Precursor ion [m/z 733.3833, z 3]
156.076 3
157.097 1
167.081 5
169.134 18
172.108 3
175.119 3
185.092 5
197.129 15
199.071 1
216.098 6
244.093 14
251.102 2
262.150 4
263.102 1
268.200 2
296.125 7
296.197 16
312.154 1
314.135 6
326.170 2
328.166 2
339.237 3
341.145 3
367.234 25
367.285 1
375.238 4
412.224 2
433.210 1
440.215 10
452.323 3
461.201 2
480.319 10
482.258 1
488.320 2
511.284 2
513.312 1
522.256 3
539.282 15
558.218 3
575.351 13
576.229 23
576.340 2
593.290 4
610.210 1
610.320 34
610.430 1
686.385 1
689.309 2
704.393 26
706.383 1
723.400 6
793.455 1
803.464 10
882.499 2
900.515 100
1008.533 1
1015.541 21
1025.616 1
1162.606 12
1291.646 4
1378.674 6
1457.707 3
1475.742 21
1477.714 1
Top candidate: (+57.02)-ADPVVALPSEFDPVESLLSR 70%
Precursor neutral mass: 2197.128 Da
Assignments: {"157.097": "internal-PS-CO", "167.081": "internal-PS-H2O", "169.134": "internal-PV-CO", "175.119": "y1", "185.092": "internal-PS", "197.129": "internal-PV", "216.098": "a2", "244.093": "b2", "262.150": "y2", "263.102": "internal-FD", "296.125": "internal-PSE-H2O", "296.197": "internal-PVV", "312.154": "internal-DPV", "314.135": "internal-PSE", "326.170": "internal-PVE", "341.145": "b3", "367.234": "internal-PVVA", "375.238": "y3", "440.215": "b4", "461.201": "internal-PSEF", "480.319": "internal-PVVAL", "488.320": "y4", "511.284": "a5", "539.282": "b5", "575.351": "y5", "576.229": "internal-PSEFD", "610.320": "b6", "686.385": "y6-H2O", "704.393": "y6", "723.400": "b7", "803.464": "y7", "882.499": "y8-H2O", "900.515": "y8", "1015.541": "y9", "1162.606": "y10", "1291.646": "y11", "1378.674": "y12", "1457.707": "y13-H2O", "1475.742": "y13"}

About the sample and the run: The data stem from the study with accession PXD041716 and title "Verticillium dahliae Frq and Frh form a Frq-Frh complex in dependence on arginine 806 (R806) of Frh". The sample was prepared from Verticillium dahliae JR2. Sample conditions: strain: JR2; material: mycelium; medium: simulated xylem medium; time: 2 days; extract: GFP pull-down eluate. The proteins underwent trypsin digestion. The instrument in this experiment was Q Exactive HF. Fragment peaks have been charge-reduced to 1+ wherever their charge could be determined.